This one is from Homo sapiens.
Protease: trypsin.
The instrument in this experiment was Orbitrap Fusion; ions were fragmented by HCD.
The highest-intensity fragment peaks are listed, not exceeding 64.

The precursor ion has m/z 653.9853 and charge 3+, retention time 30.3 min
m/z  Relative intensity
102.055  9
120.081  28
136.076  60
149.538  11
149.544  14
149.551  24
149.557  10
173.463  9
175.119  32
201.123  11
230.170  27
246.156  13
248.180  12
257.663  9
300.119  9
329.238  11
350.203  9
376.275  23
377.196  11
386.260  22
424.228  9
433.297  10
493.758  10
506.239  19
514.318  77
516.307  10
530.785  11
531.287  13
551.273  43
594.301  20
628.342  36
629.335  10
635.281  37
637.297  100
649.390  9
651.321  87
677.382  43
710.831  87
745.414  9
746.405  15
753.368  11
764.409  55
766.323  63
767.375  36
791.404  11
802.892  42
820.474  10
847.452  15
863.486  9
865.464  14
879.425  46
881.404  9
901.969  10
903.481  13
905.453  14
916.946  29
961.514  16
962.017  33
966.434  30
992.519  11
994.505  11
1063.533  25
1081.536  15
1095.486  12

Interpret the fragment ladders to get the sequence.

The precursor at m/z 653.9853, charge 3+, has a neutral mass of 1958.934 Da.

From the C-terminus, the y series, with water plus one proton (19.018) as its origin:
y1 175.119: +156.101 = R
y2 246.156: +71.037 = A
y3 377.196: +131.040 = M
y4 506.239: +129.043 = E
y5 635.281: +129.042 = E
y6 766.323: +131.042 = M
y8 966.434: +200.111 = a mass that would fit L/I + S, or T + V
y9 1095.486: +129.052 = E
Difference between MH+ and the last y ion: 864.46 = a stretch of undetermined residues

b ladder (N-terminus first), start = proton (1.007):
b? 386.260: +385.253 = a mass that would fit R, or G + V, after taking off the terminal +229.16
b? 514.318: +128.058 = Q
b? 677.382: +163.064 = Y
b? 764.409: +87.027 = S
b? 865.464: +101.055 = T
b? 994.505: +129.041 = E
b? 1081.536: +87.031 = S

The complement of y 766.323 lies 113.09 from b 1081.536: L/I

The steps fix [385.253 Da]QYSTESLMEEMAR, where a mass stands for residues that they leave open. L is written for L/I.

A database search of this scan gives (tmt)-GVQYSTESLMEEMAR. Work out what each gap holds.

385.253 Da is (tmt)-GV, whose residues add up to 385.253.
Whole peptide: calculated 1958.928 Da, measured 1958.934.

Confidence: firm
Ion assignments:
514.318 b3
766.323 y6
136.076 immonium Y
764.409 b5
677.382 b4
635.281 y5
175.119 y1
966.434 y8
230.170 whole tag
1063.533 b8-H2O
386.260 b2
506.239 y4
1081.536 b8
847.452 b6-H2O
746.405 b5-H2O
865.464 b6
246.156 y2
1095.486 y9
994.505 b7
377.196 y3
102.055 immonium E
649.390 a4